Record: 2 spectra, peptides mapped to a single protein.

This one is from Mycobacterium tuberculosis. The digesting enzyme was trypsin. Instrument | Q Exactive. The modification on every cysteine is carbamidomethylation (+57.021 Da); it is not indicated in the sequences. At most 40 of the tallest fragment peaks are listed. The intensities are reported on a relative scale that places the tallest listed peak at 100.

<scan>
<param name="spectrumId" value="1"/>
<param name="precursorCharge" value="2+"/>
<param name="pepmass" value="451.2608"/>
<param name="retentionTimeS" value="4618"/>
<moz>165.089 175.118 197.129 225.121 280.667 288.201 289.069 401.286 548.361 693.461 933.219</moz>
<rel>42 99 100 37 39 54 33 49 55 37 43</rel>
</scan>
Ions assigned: 175.118 y1; 197.129 a2; 225.121 b2; 288.201 y2; 401.286 y3; 548.361 y4
Possible identities:
- [Gln->pyro-Glu]-QIEFLIR, 0.99

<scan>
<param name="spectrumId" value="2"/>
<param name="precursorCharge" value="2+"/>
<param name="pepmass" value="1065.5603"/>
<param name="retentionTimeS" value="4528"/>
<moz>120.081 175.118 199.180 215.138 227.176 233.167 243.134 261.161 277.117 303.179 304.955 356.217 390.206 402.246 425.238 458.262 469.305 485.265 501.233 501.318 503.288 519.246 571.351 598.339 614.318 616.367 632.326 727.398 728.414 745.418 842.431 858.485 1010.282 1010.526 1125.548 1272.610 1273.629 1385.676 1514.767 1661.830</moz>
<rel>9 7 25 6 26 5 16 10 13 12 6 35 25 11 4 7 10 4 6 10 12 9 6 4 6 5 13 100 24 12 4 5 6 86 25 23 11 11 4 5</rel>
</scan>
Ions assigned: 120.081 immonium F; 175.118 y1; 199.180 a2; 215.138 internal IE-CO; 227.176 b2; 233.167 internal LF-CO; 243.134 internal IE; 261.161 internal LF; 277.117 internal FE; 303.179 y3; 356.217 b3; 402.246 y4; 425.238 internal PEVV; 469.305 b4; 501.318 y5; 503.288 internal IELF; 519.246 internal ELFE; 616.367 b5; 727.398 y7; 745.418 b6; 842.431 y8; 858.485 b7; 1010.526 y10; 1125.548 y11; 1272.610 y12; 1385.676 b12-H2O; 1514.767 y14; 1661.830 y15
Possible identities:
- LIELFELFDPADPEVVAGR, 0.99

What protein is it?
Uncharacterized protein Rv1324 (Rv1324, P9WG61).

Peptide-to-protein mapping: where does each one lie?
QIEFLIR (211-217), LIELFELFDPADPEVVAGR (278-296).

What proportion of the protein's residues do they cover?
The sequence coverage is 26 of 304 residues, equal to 9%.